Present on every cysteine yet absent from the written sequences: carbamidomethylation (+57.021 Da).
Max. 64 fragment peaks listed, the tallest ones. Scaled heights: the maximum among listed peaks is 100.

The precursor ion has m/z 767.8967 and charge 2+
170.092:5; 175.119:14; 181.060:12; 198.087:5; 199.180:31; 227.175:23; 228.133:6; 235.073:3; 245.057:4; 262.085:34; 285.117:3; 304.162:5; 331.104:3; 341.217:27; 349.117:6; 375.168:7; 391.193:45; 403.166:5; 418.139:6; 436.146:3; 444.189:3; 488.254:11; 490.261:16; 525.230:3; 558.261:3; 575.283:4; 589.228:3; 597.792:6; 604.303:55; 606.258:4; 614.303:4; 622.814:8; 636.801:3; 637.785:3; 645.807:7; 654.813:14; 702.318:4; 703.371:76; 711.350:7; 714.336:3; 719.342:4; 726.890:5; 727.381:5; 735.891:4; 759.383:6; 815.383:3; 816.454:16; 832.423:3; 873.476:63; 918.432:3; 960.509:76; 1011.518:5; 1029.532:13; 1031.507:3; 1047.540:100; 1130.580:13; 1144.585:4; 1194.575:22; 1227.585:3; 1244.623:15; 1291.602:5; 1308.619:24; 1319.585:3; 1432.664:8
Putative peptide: ILNM[Oxidation]SSGIVNVSER
Confidence in the match: 99%
Mods: oxidation on M4
Intensity explained: 88%
Cleavages seen: 13 of 13
Source protein: G-protein coupled receptor 52 (GPR52, Q9Y2T5)
Protein positions: 11-24
Precursor neutral mass: 1533.779 Da
Order not fixed by the main ion series: none
What each peak is: 1047.540 y_10; 960.509 y_9; 703.371 y_6; 873.476 y_8; 604.303 y_5; 391.193 y_3; 262.085 internal NM[Oxidation]; 199.180 a_2; 341.217 b_3; 1308.619 y_12; 227.175 b_2; 1194.575 y_11; 490.261 y_4; 816.454 y_7; 1244.623 y_12-64; 175.119 y_1; 654.813 y_12^2; 1130.580 y_11-64; 1029.532 y_10-18; 488.254 b_4; 622.814 y_12-64^2; 711.350 y_13^2; 375.168 internal LNM[Oxidation]; 645.807 y_12-18^2; 759.383 prec-17^2; 228.133 internal LN; 349.117 internal NM[Oxidation]S; 597.792 y_11^2; 304.162 y_2; 1291.602 y_12-17; 702.318 b_7-17; 575.283 b_5; 719.342 b_7; 832.423 b_8; 558.261 b_5-17; 331.104 internal NM[Oxidation]S-18; 235.073 internal M[Oxidation]S; 436.146 internal NM[Oxidation]SS

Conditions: Species of origin: Homo sapiens. The sample was digested using trypsin. Fragmentation mode: HCD.